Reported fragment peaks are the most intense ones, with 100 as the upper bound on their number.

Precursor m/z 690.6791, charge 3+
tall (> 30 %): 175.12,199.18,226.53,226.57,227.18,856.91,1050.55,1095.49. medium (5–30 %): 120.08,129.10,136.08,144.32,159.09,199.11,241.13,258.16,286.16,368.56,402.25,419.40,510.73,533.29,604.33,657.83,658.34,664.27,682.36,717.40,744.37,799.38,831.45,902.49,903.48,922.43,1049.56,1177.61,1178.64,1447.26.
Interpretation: LLMPEGDHQFANIAMAGVR (confidence 0.99)
Elemental formula: C90H144N26O26S2
Mass error: -1.5 ppm
Matched intensity: 57%
Backbone bonds with an ion: 12 of 18
Protein: Transcription factor (FOMPIDRAFT_1038218, S8DUM3)
Protein positions: 187-205
Observed mass: 2069.015 Da
Explained peaks: [(175.12, "y1"), (402.25, "y4"), (533.29, "y5"), (604.33, "y6"), (717.40, "y7"), (831.45, "y8"), (902.49, "y9"), (1049.56, "y10"), (1177.61, "y11"), (657.83, "y12^2"), (856.91, "y16^2"), (922.43, "y17^2"), (227.18, "b2"), (799.38, "y15-H2O^2"), (199.18, "a2"), (664.27, "internal PEGDHQ"), (120.08, "immonium F"), (1050.55, "y10+i")]

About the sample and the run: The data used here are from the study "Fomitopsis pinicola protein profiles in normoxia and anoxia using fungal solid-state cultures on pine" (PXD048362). Organism of origin: Fomitopsis pinicola. Proteins were subjected to digestion with trypsin. Data were collected on Orbitrap Exploris 480.